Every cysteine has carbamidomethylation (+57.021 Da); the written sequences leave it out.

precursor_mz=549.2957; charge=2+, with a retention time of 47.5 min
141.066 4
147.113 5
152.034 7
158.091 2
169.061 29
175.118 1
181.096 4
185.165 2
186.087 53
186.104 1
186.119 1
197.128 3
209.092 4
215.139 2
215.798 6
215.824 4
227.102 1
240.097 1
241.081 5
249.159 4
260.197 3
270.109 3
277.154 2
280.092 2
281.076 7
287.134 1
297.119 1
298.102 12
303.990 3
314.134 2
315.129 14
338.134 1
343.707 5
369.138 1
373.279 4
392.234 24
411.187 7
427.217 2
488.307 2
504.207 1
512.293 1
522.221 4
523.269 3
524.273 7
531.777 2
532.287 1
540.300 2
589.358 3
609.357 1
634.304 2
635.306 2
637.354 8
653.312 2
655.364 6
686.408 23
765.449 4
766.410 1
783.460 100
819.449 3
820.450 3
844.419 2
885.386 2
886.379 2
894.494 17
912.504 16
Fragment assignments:
* 147.113 = y1 +K
* 260.197 = y2 +L
* 373.279 = y3 +I
* 488.307 = y4 +D
* 589.358 = y5 +T
* 686.408 = y6 +P
* 343.707 = y6(2+)
* 783.460 = y7 +P
* 392.234 = y7(2+)
* 912.504 = y8 +E
* 186.087 = b2 +GQ
* 315.129 = b3 +E
* 765.449 = y7-18
* 894.494 = y8-18
* 169.061 = b2-17
* 297.119 = b3-18
* 298.102 = b3-17
* 158.091 = a2
* 287.134 = a3
* 209.092 = internal EP-18
* 227.102 = internal EP
* 314.134 = internal PTD
* 411.187 = internal PPTD
* 427.217 = internal PTDI
* 524.273 = internal PPTDI
* 540.300 = internal PTDIL
* 637.354 = internal PPTDIL
Ranked matches: {"GQEPPTDILK": "99%"}
Formula: C48H80N12O17
Backbone bonds with an ion: 8 of 9
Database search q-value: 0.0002
Source protein: Microtubule-associated protein (MAP2, F1MEW3)
Order not fixed by the main ion series: G1-Q2

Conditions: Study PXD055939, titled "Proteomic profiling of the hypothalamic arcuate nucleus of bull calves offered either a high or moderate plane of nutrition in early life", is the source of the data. The analysed material came from Bos taurus. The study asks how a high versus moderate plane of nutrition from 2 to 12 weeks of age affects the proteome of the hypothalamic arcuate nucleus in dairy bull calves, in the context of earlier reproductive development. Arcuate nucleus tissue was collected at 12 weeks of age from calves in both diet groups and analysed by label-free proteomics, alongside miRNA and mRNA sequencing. Enzyme: trypsin. The mass spectrometer used was Q Exactive HF, with HCD as the fragmentation method.